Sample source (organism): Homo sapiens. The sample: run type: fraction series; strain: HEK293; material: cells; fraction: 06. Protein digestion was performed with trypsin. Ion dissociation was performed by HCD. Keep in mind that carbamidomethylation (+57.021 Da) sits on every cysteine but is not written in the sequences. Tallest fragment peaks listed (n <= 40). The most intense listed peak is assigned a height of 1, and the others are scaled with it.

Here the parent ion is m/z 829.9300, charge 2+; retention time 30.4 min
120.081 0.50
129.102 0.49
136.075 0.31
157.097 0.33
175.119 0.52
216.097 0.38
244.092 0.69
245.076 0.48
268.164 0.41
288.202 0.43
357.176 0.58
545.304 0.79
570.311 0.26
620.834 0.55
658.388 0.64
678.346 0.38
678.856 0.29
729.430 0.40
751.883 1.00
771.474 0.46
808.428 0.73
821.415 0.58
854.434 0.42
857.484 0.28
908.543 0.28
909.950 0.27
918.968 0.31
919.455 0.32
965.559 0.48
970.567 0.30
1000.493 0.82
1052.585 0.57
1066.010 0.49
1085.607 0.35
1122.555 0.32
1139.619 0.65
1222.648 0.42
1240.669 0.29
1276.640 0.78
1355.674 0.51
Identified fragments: 120.081 Imm-F, 129.102 a1, 157.097 b1, 175.119 y1, 288.202 y2, 545.304 y4, 570.311 y10^2, 620.834 y11^2, 658.388 y5, 678.346 y12^2, 751.883 y13^2, 771.474 y6, 821.415 parent-NH3^2, 965.559 y8, 1052.585 y9, 1139.619 y10, 1222.648 y11-H2O, 1240.669 y11, 1355.674 y12
Rank 1: [Carbamyl]-IFDTSSGHLIQELR
Confidence: 99%
Mods: carbamylation on the N-terminus
Monoisotopic mass: 1657.8424 Da
Explained intensity: 52%
Cleavages seen: 11 of 13
Species: Homo sapiens